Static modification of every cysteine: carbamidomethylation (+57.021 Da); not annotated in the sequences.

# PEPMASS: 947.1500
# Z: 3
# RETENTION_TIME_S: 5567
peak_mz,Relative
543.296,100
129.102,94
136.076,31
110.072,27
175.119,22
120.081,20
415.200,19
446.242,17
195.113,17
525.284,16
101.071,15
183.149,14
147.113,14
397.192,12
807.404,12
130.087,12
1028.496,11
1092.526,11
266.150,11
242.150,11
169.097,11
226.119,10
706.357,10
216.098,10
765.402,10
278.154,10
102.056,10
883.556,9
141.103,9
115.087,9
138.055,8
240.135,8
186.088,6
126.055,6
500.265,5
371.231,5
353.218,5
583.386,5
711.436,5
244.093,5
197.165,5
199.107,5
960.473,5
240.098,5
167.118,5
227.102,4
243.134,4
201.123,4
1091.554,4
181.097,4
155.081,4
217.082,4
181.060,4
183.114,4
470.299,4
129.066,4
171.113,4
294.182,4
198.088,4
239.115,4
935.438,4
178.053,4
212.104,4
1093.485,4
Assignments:
Q immonium: 101.071
E immonium: 102.056
y1-H2O: 129.102
y1-NH3: 130.087
Y immonium: 136.076
y1: 147.113
internal PPA: 266.150
y2: 278.154
b3-H2O: 353.218
b3: 371.231
internal PPAM: 397.192
y4: 446.242
b4: 470.299
y5: 543.296
b5: 583.386
y6: 706.357
b6: 711.436
y7: 807.404
y10: 1091.554
Proposed sequence: KLEVLQSQKGQESEYGNITYPPAMK as its M+1 isotope [0.80]

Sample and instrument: Organism of origin: Homo sapiens. Primary PBMCs stimulated and dexamethasone-treated; nuclear proteins extracted and fractionated into four fractions; shotgun LC-MS/MS on a Q Exactive. The sample was digested using trypsin. Ion dissociation was performed by HCD.